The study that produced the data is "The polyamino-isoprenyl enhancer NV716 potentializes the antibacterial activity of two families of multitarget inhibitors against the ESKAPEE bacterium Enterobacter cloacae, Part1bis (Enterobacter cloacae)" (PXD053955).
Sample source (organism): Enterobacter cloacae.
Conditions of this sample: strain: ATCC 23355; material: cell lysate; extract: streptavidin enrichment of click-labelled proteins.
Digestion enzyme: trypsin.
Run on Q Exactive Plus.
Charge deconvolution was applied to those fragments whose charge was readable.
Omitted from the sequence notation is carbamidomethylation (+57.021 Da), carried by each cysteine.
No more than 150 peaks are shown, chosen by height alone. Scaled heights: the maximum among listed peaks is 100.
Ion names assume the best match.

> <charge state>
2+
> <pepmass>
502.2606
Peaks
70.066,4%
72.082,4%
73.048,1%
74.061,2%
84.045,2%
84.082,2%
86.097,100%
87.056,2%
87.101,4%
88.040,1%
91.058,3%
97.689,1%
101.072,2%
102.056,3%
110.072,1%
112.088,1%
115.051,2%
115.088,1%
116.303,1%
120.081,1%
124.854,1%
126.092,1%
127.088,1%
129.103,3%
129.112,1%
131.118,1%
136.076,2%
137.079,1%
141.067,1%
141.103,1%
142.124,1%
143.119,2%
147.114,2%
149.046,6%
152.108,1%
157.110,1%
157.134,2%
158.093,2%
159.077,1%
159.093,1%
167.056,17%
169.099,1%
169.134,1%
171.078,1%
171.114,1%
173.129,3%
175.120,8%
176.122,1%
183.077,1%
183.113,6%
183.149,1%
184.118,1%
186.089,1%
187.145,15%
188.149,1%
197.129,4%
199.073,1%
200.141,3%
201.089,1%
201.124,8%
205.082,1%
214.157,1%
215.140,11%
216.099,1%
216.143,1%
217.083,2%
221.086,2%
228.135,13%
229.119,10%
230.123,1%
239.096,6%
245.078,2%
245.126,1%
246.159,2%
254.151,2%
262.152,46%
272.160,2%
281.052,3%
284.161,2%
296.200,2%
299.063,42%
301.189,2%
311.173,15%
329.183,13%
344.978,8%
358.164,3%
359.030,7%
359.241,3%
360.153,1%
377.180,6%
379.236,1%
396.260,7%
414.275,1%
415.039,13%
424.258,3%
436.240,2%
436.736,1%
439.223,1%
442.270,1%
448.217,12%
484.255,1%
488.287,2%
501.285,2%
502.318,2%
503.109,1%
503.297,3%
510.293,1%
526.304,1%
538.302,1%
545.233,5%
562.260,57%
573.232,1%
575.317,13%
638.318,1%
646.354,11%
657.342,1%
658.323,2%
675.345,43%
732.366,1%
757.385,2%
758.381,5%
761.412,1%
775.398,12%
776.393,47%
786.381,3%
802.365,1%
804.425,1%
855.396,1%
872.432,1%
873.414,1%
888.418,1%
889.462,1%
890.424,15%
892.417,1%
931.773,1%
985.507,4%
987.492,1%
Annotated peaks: 175.120 (y1), 262.152 (y2), 377.180 (y3), 448.217 (y4), 562.260 (y5), 675.345 (y6), 776.393 (y7), 115.051 (b2), 228.135 (b3), 329.183 (b4), 442.270 (b5), 157.110 (y1-H2O), 158.093 (y1-NH3), 245.126 (y2-NH3), 360.153 (y3-NH3), 545.233 (y5-NH3), 658.323 (y6-NH3), 758.381 (y7-H2O), 436.240 (y8-H2O^2), 311.173 (b4-H2O), 424.258 (b5-H2O), 538.302 (b6-H2O), 87.056 (a2), 200.141 (a3), 301.189 (a4), 414.275 (a5), 143.119 (int. GL-CO), 171.114 (int. GL), 186.089 (int. NA), 187.145 (int. LT-CO), 197.129 (int. LT-H2O), 215.140 (int. LT), 254.151 (int. GLT-H2O), 272.160 (int. GLT), 74.061 (imm. T), 86.097 (imm. L/I), 88.040 (imm. D), 112.088 (imm. R-NH3), 87.101 (imm. L/I 13C), 176.122 (y1 13C), 188.149 (int. LT-CO 13C), 216.143 (int. LT 13C)
Candidates:
1. GGLTLNADSR, high
Mass error: -2.8 ppm; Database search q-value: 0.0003; Observed mass: 1002.507 Da; Residues the ladder does not order: none